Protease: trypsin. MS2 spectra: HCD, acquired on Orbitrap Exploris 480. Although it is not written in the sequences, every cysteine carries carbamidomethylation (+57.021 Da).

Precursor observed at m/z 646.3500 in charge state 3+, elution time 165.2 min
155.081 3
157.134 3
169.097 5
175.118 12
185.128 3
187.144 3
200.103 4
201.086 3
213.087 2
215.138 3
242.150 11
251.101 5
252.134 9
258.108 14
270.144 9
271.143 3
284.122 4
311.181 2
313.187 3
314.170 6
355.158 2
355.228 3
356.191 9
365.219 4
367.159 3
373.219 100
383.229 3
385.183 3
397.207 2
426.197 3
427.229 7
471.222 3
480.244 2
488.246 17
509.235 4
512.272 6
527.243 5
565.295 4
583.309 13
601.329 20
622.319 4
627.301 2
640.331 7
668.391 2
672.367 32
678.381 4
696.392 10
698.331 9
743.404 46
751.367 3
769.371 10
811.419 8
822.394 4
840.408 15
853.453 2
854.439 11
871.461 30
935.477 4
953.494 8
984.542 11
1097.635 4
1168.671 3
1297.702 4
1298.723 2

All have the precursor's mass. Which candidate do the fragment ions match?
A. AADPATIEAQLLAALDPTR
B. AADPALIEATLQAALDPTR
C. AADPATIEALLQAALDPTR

It's C: AADPATIEALLQAALDPTR. The matched b and y ions number 16 for A, 12 for B and 19 for C.

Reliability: 0.99
Identified fragments:
  175.12 y1 +R
  373.22 y3 +PT
  488.25 y4 +D
  601.33 y5 +L
  672.37 y6 +A
  743.40 y7 +A
  871.46 y8 +Q
  984.54 y9 +L
  1097.64 y10 +L
  1168.67 y11 +A
  1297.70 y12 +E
  258.11 b3 +AAD
  355.16 b4 +P
  426.20 b5 +A
  527.24 b6 +T
  640.33 b7 +I
  769.37 b8 +E
  840.41 b9 +A
  953.49 b10 +L
  356.19 y3-NH3
  471.22 y4-NH3
  853.45 y8-H2O
  854.44 y8-NH3
  427.23 y8-H2O^2+
  509.24 b6-H2O
  622.32 b7-H2O
  751.37 b8-H2O
  822.39 b9-H2O
  935.48 b10-H2O
  157.13 internal AL-CO
  169.10 internal PA
  185.13 internal AL
  187.14 internal TI-CO
  200.10 internal QA
  201.09 internal EA
  213.09 internal DP
  215.14 internal TI
  242.15 internal LQ
  252.13 internal PAT-H2O
  270.14 internal PAT
  284.12 internal ADP
  313.19 internal LQA
  314.17 internal IEA
  383.23 internal PATI
  397.21 internal ALDP
  512.27 internal PATIE
  583.31 internal PATIEA